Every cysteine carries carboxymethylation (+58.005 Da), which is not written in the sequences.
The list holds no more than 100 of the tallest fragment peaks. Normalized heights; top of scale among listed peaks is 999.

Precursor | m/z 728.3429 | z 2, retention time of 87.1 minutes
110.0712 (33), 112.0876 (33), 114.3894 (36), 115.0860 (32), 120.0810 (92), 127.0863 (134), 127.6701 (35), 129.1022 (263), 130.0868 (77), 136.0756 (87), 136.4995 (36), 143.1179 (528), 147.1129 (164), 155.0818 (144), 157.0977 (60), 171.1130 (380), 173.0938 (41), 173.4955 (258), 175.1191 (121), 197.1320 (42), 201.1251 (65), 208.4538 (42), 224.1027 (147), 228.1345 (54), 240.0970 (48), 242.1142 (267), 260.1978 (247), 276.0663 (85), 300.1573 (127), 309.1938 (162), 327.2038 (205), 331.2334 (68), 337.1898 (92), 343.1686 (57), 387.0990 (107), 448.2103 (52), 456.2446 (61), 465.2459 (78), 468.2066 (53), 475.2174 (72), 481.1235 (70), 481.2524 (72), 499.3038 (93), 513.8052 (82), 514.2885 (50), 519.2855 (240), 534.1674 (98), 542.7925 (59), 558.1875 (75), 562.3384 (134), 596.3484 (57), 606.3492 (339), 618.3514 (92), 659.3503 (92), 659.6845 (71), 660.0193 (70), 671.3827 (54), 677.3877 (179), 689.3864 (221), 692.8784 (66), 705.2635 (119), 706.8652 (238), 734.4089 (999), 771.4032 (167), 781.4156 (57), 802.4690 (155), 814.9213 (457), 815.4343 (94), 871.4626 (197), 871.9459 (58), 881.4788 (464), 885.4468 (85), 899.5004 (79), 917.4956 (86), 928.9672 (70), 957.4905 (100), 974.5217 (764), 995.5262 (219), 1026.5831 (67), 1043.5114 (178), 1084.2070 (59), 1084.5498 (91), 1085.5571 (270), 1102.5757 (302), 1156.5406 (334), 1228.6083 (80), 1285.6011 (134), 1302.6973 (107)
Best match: GLECNFGASSTALK
Estimated probability: 0.99
Runners-up: n/a
Species: Homo sapiens
Measured neutral mass: 1454.671 Da
Order taken from the database: G1-L2, S9-T11
Peak assignments:
120.08 → Imm-F
129.10 → y1-H2O
130.09 → y1-NH3
143.12 → a2
147.11 → y1
171.11 → b2
260.20 → y2
300.16 → b3
331.23 → y3
558.19 → b5-NH3
606.35 → y6
677.39 → y7
705.26 → b6-NH3
734.41 → y8
881.48 → y9
995.53 → y10
1156.54 → y11
1285.60 → y12
Looks chimeric with: GPSLQGDLAVSGDIK, charge 2, m/z 728.89; its peaks: b2 155.08, b3 242.11, y6 618.35, y7 689.39, y8 802.47, y9 917.50, y10 974.52, y11 1102.58, y13 1302.70

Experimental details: Source species: Homo sapiens. Experimental condition: material: immortalized podocytes, streptavidin pulldown; treatment: BioID bait Cdc42; genotype: wild type. Protease for the digest: trypsin. Measured on Orbitrap Fusion.